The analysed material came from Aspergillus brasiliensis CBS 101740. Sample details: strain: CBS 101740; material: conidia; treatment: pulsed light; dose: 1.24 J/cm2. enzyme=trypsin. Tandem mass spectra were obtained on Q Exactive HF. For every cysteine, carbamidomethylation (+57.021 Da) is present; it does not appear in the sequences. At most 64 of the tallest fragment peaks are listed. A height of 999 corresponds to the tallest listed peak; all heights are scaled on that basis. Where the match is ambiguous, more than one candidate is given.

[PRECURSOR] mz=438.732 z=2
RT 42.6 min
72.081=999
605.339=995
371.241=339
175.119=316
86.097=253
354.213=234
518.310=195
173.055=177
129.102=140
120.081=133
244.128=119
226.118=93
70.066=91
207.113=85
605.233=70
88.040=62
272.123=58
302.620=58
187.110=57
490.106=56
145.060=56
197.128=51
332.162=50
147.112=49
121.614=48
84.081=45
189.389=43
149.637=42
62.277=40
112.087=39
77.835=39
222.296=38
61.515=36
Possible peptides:
#1 DGVSFPVR (98%)
Modified residues: none; Molecular formula: C39H61N11O12; Monoisotopic mass: 875.4501 Da; Matched intensity: 78%; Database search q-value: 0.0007; Source protein: Pathogenesis associated protein Cap20 (ASPBRDRAFT_44872, A0A1L9UG54); Residues: 113-120; Species: Aspergillus brasiliensis; Order not shown by the fragments: D1-G2, P6-V7
Fragment ions:
72.081,Imm-V
605.339,y5
371.241,y3
175.119,y1
354.213,y3-NH3
518.310,y4
173.055,b2
120.081,Imm-F
244.128,a3
70.066,Imm-P
88.040,a1
272.123,b3
187.110,internal VS
145.060,a2
197.128,internal PV
332.162,internal SFP
112.087,Imm-R-NH3